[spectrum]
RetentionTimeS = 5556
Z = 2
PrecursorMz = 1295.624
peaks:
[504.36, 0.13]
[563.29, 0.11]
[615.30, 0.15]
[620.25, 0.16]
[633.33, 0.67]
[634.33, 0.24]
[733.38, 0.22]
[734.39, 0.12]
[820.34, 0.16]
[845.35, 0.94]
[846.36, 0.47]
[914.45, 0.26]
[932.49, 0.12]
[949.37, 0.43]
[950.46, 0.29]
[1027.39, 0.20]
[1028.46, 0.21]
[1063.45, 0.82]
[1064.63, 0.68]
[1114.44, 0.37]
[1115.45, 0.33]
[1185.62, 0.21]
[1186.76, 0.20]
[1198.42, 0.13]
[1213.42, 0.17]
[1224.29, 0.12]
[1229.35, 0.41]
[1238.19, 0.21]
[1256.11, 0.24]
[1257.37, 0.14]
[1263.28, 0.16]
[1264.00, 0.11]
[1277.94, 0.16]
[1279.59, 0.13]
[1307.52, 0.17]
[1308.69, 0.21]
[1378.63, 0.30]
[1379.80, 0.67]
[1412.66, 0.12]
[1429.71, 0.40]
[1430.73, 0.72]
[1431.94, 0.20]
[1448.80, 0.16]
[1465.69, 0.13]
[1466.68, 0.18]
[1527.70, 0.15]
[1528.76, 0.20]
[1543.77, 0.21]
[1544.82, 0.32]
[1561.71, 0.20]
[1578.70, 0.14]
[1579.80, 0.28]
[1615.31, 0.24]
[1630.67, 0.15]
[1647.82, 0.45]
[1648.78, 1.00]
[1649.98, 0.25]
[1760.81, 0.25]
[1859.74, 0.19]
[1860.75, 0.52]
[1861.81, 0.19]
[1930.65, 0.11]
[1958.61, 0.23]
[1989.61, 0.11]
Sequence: (tmt)-EGFGLSENPFASLS(ph)PDEQK(tmt), probability 0.99
Share of listed intensity explained: 56%
Bonds covered: 14 of 18
Protein: Nucleoporin NUP42 (NUP42, O15504)
Protein positions: 93-111
Precursor neutral mass: 2589.233 Da
Order not shown by the fragments: E1-F3, P15-D16, Q18-K19
Marked peaks:
| m/z | ion |
|---|---|
| 504.36 | y2 |
| 633.33 | y3 |
| 845.35 | y5 |
| 1430.73 | y10 |
| 1527.70 | y11 |
| 563.29 | b3 |
| 620.25 | b4 |
| 733.38 | b5 |
| 820.34 | b6 |
| 949.37 | b7 |
| 1063.45 | b8 |
| 1307.52 | b10 |
| 1378.63 | b11 |
| 1465.69 | b12 |
| 1578.70 | b13 |
| 615.30 | y3-H2O |
| 914.45 | y6-H3PO4 |
| 1027.39 | y7-H3PO4 |
| 1114.44 | y8-H3PO4 |
| 1185.62 | y9-H3PO4 |
| 1412.66 | y10-H2O |
| 1429.71 | y11-H3PO4 |
| 1543.77 | y12-H3PO4 |
| 1561.71 | b13-NH3 |
| 1647.82 | b14-H3PO4 |
| 1279.59 | a10 |
| 634.33 | y3 isotope |
| 734.39 | b5 isotope |
| 846.36 | y5 isotope |
| 950.46 | b7 isotope |
| 1064.63 | b8 isotope |
| 1115.45 | y8-H3PO4 isotope |

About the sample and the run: The sample comes from Homo sapiens. Experimental condition: strain: HEK293T; material: cells; extract: phosphopeptide enrichment (Fe-NTA); fraction: 6. The proteins had been digested by trypsin. The peptide ions were fragmented by CID; the mass spectrometer was Orbitrap Fusion Lumos. Expect fragment mass errors of up to 0.5 m/z.